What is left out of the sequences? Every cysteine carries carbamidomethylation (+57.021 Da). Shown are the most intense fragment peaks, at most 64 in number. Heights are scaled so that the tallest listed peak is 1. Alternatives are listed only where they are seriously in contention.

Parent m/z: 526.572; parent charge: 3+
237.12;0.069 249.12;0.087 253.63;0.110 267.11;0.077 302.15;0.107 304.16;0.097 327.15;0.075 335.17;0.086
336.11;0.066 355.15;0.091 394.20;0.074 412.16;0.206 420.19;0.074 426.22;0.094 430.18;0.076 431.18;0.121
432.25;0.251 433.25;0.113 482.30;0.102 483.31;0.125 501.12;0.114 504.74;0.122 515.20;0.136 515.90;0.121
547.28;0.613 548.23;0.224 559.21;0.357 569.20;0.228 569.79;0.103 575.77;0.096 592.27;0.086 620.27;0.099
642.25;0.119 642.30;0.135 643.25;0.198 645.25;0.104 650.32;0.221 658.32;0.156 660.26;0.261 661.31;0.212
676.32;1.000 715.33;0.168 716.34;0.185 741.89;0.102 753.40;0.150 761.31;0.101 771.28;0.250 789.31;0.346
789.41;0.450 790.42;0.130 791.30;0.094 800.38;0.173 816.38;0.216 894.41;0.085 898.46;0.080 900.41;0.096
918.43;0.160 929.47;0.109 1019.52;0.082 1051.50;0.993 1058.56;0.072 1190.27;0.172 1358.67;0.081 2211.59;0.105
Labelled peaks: 432.25 is y3+, 547.28 is y4+, 676.32 is y5+, 789.41 is y6+, 1019.52 is y8+, 267.11 is b2+, 430.18 is b3+, 559.21 is b4+, 660.26 is b5+, 789.31 is b6+, 658.32 is y5-H2O+, 412.16 is b3-H2O+, 642.25 is b5-H2O+, 771.28 is b6-H2O+, 761.31 is a6+
Possible sequences:
1. HEYETELEDERK: 0.99
Modifications: none | Elemental formula: C66H100N18O27 | Calculated monoisotopic mass: 1576.7005 Da | Explained intensity: 39% | Bonds covered: 8 of 11 | Organism: Mus musculus | Measured neutral mass: 1576.694 Da | Order taken from the database: H1-E2, E10-K12

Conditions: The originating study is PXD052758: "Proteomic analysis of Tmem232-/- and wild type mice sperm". In terms of species, the sample is from Mus musculus. Sperm lysed in 8 M urea with protease inhibitors, sonicated, BCA-quantified, trypsin-digested, TMT-labelled; UPLC coupled to timsTOF Pro; MaxQuant search against UniProt mouse. Sample details: material: sperm from caudal epididymis; time: 8 weeks old; multiplexed genotypes: Tmem232 knockout and wild type. The peptides result from digestion with trypsin. Which instrument? timsTOF Pro. The software merged each recognised isotope cluster into one peak at charge 1.